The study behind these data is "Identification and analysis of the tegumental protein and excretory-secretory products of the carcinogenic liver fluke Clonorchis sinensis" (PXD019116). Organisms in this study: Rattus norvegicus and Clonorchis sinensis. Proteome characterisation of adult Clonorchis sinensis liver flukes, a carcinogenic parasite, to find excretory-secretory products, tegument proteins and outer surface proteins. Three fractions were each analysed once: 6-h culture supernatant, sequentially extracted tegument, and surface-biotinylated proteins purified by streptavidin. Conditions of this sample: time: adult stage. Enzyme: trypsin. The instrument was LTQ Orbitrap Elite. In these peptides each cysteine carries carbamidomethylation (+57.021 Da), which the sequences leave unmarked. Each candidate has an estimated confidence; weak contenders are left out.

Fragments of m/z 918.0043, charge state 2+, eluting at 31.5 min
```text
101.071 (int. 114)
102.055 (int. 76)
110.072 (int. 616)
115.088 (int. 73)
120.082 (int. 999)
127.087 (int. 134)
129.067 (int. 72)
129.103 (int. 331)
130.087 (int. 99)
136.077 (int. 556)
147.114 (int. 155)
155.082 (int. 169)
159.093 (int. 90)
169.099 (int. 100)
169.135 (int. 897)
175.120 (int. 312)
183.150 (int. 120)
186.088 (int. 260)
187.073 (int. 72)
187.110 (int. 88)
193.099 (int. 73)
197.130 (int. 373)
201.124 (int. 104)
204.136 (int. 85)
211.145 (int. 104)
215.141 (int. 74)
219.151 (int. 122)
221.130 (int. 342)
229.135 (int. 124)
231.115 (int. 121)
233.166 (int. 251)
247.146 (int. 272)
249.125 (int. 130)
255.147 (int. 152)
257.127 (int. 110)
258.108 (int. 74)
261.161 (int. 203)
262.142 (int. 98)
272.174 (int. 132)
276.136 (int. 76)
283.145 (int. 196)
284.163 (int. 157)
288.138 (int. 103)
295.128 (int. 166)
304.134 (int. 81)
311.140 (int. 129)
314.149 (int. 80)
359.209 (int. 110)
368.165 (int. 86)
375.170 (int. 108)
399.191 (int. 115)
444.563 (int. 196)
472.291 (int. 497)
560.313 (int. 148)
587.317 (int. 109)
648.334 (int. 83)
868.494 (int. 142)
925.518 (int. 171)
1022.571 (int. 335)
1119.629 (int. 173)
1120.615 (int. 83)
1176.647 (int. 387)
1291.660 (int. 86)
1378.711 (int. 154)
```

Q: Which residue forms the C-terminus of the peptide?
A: Arginine, i.e. R.

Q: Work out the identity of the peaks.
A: y1 175.120, y2 272.174, y3 359.209, y4 472.291, y5 587.317, y8 868.494, y9 925.518, y10 1022.571, y11 1119.629, y11^2 560.313, y12 1176.647, y13 1291.660, y14 1378.711, b2 261.161, y2-NH3 255.147, a2 233.166, internal-PVS 284.163, internal-PVSD 399.191, Imm-F 120.082

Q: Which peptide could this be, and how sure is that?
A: LFPVSDGPPGPAIDISPR
Estimated confidence: 0.99